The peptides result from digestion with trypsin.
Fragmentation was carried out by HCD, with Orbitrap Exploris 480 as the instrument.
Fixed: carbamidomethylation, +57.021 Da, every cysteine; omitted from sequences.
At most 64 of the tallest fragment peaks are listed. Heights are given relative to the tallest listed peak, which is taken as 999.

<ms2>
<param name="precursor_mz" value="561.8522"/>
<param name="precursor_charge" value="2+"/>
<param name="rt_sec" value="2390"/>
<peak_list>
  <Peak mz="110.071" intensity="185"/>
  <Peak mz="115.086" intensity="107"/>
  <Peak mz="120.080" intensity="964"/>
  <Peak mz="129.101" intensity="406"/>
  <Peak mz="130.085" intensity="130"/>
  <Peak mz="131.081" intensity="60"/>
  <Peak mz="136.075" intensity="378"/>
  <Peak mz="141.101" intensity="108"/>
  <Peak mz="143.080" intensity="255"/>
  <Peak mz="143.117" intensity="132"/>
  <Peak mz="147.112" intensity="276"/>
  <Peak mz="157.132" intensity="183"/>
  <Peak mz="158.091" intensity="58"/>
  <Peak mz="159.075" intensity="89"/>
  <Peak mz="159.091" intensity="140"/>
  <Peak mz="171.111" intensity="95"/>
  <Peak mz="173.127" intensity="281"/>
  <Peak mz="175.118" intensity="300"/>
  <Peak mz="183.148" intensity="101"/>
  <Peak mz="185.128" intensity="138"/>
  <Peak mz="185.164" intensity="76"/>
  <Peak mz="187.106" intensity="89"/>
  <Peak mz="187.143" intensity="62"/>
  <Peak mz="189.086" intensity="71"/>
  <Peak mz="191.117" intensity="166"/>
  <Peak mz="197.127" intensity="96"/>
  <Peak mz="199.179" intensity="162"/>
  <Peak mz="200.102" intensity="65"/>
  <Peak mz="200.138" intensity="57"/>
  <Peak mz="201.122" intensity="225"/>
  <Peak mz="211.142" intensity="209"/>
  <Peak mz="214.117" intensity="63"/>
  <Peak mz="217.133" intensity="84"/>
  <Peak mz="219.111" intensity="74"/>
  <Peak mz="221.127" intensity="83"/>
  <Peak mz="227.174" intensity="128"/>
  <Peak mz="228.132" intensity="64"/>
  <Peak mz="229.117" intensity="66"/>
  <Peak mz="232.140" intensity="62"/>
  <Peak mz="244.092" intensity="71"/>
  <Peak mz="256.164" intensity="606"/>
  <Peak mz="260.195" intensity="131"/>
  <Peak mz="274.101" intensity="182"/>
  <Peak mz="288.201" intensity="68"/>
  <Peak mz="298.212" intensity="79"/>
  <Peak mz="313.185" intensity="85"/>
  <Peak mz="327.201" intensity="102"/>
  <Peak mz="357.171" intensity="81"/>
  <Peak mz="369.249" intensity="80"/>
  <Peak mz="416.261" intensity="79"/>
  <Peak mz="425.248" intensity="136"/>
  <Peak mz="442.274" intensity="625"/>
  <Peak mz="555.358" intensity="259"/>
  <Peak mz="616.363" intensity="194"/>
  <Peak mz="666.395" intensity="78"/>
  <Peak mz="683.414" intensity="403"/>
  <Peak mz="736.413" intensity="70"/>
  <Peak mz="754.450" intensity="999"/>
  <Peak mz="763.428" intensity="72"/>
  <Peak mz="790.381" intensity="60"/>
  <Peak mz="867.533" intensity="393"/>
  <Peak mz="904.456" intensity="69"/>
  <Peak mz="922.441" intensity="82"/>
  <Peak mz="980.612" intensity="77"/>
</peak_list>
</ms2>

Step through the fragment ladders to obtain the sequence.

The precursor at m/z 561.8522 with charge 2+ has a neutral mass of 1121.690 Da.

Series: y; read from: C-terminus; start: water plus a proton (19.018):
y1 175.118: +156.100 = R
y2 232.140: +57.022 = G
y4 442.274: +210.134 = a gap consistent with L/I + P
y5 555.358: +113.084 = L/I
y6 683.414: +128.056 = Q
y7 754.450: +71.036 = A
y8 867.533: +113.083 = L/I
y9 980.612: +113.079 = L/I
What is left from the last y ion to MH+: 142.09 = possibly A + A

With a proton (1.007) as the starting point, the b ladder from the N-terminus reads:
b2 143.080: +142.073 = possibly A + A
b3 256.164: +113.084 = L/I
b4 369.249: +113.085 = L/I

From these steps alone: (142.073 Da)LLAQL(210.134 Da)GR. I and L are not distinguished.

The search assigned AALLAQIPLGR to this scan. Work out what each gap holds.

142.073: AA, 142.074 by calculation
210.134: PL, 210.137 by calculation
Whole peptide: calculated 1121.692 Da, measured 1121.690.

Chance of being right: 99%
Matched peaks:
- 115.086: a2
- 143.080: b2
- 158.091: y1-NH3
- 175.118: y1
- 232.140: y2
- 256.164: b3
- 298.212: internal ALL
- 313.185: internal LAQ
- 369.249: b4
- 425.248: y4-NH3
- 442.274: y4
- 555.358: y5
- 666.395: y6-NH3
- 683.414: y6
- 754.450: y7
- 867.533: y8
- 980.612: y9